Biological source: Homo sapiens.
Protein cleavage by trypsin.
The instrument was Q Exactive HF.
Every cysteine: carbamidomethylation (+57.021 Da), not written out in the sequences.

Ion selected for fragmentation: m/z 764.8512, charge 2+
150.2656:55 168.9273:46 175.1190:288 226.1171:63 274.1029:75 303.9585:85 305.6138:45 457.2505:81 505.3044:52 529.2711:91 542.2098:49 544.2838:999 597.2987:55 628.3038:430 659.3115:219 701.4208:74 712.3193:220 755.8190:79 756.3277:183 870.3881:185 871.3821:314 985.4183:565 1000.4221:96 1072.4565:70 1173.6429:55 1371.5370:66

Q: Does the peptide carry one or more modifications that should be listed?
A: No modification to report.

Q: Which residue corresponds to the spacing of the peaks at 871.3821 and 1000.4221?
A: A gap of 129.0400 fits glutamate (E), residue mass 129.0426.

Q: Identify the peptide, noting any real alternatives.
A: GTDVREPDDSPQGR - 99%

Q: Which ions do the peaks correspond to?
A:
175.12	y1
226.12	internal PQ
274.10	b3
457.25	y4
529.27	b5
544.28	y5
628.30	y11++
659.31	y6
756.33	parent-NH3++
870.39	b8
871.38	y8
985.42	b9
1000.42	y9
1072.46	b10